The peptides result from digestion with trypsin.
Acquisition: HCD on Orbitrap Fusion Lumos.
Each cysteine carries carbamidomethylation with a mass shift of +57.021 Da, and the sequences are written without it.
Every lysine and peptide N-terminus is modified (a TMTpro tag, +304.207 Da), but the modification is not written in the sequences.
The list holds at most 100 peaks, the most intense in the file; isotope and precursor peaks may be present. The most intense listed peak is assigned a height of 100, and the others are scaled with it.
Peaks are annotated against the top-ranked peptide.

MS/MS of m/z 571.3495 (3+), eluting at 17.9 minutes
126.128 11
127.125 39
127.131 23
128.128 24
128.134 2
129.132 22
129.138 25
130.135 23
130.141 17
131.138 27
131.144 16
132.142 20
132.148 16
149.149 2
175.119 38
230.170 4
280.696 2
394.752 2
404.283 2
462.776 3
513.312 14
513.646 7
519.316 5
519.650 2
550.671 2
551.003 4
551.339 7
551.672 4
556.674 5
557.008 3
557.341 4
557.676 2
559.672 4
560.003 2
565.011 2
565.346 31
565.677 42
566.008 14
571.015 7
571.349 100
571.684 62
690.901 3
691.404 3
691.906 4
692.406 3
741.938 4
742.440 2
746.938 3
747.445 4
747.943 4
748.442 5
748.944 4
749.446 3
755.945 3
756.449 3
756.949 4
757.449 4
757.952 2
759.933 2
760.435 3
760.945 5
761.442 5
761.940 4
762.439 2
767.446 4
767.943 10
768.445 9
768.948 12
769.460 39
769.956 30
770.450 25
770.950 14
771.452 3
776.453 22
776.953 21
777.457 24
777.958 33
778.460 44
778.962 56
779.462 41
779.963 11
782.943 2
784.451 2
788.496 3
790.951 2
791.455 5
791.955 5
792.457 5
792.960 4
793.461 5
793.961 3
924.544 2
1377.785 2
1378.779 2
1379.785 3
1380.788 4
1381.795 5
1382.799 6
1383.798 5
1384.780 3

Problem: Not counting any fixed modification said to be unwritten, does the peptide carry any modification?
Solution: The answer is no.

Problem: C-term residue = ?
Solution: Arginine, R.

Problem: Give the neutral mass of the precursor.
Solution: Neutral mass = 3 × (m/z − 1.00728) = 1711.027 Da.

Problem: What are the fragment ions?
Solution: 175.119 [y1 +R] | 924.544 [y5] | 462.776 [y5^2+] | 404.283 [b1 +V] | 280.696 [b2^2+ +R] | 788.496 [b4 +VE] | 394.752 [b4^2+] | 769.460 [b8^2+] | 760.945 [b8-17^2+] | 565.346 [p-18^3+] | 565.677 [p-17^3+] | 571.349 [p^3+] | 126.128 [tag reporter] | 127.125 [tag reporter] | 127.131 [tag reporter] | 128.128 [tag reporter] | 128.134 [tag reporter] | 129.132 [tag reporter] | 129.138 [tag reporter] | 130.135 [tag reporter] | 130.141 [tag reporter] | 131.138 [tag reporter] | 131.144 [tag reporter] | 132.142 [tag reporter] | 132.148 [tag reporter] | 566.008 [p-17^3+ 13C] | 571.684 [p^3+ 13C] | 761.442 [b8-17^2+ 13C] | 761.940 [b8-17^2+ 13C2] | 762.439 [b8-17^2+ 13C3] | 769.956 [b8^2+ 13C]

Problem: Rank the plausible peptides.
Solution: VRVETTKDR
ID confidence: 0.99

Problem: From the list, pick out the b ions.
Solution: b1, b2, b4 and b8.